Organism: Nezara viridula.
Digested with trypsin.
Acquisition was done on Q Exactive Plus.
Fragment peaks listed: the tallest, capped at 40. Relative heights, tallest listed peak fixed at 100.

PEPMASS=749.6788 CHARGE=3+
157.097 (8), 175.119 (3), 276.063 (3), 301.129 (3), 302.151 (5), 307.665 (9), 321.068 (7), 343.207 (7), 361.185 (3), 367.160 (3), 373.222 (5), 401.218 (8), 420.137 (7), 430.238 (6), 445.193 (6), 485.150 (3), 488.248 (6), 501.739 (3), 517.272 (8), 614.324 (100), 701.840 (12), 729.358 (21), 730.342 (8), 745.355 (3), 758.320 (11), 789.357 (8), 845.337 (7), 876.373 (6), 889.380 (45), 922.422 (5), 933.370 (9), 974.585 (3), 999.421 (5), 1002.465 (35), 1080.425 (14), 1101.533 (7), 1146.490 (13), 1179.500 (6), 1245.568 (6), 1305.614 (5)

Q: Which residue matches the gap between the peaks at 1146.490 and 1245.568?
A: The two peaks differ by 99.078; this matches valine (V), residue mass 99.068.

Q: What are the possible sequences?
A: {"GVEEEDVSPGFVLC(+57.02)DPSSPAR": "99%"}

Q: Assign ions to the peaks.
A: 175.12 -> y1, 343.21 -> y3, 430.24 -> y4, 517.27 -> y5, 614.32 -> y6, 307.67 -> y6++, 889.38 -> y8, 445.19 -> y8++, 1002.47 -> y9, 501.74 -> y9++, 1101.53 -> y10, 1305.61 -> y12, 701.84 -> y13++, 745.36 -> y14++, 157.10 -> b2, 758.32 -> b7, 999.42 -> b10, 1146.49 -> b11, 1245.57 -> b12, 276.06 -> internal C(+57.02)D, 302.15 -> internal PGF, 401.22 -> internal PGFV

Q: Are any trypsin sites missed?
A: It has none.

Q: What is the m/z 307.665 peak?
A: Ion y6++ is the peak at m/z 307.665: the last 6 residues (PSSPAR), charge 2+.

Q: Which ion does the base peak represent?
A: Peak m/z 614.324 -> y6: the last 6 residues (PSSPAR), charge 1+.